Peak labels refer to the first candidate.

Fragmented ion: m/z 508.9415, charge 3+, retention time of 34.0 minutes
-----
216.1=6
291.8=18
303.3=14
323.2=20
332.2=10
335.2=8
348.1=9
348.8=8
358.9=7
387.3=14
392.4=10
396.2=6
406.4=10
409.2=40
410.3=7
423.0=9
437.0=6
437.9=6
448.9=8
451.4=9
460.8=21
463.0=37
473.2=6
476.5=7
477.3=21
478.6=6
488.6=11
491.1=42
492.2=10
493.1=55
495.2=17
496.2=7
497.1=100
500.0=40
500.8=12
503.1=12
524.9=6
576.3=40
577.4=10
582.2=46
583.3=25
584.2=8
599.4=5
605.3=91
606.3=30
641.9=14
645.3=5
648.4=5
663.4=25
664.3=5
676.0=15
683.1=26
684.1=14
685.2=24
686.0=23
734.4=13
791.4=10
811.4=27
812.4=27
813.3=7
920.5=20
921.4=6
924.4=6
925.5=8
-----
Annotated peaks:
409.2 → y(3) +PHR
605.3 → y(5) +PV
303.3 → y(5)^2
734.4 → y(6) +E
524.9 → y(9)^2 +VSQ
582.2 → y(10)^2 +D
477.3 → b(2) +[+304.2071]-GD
576.3 → b(3) +V
663.4 → b(4) +S
791.4 → b(5) +Q
396.2 → b(5)^2
920.5 → b(6) +E
460.8 → b(6)^2
676.0 → b(10)^2
358.9 → y(6)-18^2
645.3 → b(4)-18
387.3 → b(5)-18^2
503.1 → precursor-18^3
410.3 → y(3) iso1
577.4 → b(3) iso1
606.3 → y(5) iso1
664.3 → b(4) iso1
921.4 → b(6) iso1
Top candidate: [+304.2071]-GDVSQEPVPHR
How sure: 0.99
Also possible: -
Mods: a TMTpro tag on the N-terminus
Molecular formula: C59[13C]7H106N18[15N]2O21
Theoretical neutral mass: 1523.8017 Da
Intensity explained: 40%
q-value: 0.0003
Source protein: Farnesyl diphosphate synthase (Rusc1, A0A8I5Y687)
Precursor neutral mass: 1523.803 Da

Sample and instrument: The sample was sourced from Rattus norvegicus. Recorded for this sample: strain: Sprague Dawley; material: supraoptic nucleus (neuronal cell bodies); group: treatments mixed within TMT plex: control and 48 h water deprivation; fraction: 13. Protease for the digest: trypsin. MS2 spectra: CID, acquired on Orbitrap Fusion Lumos. Fragments were measured at unit resolution, so match them within 0.5 m/z.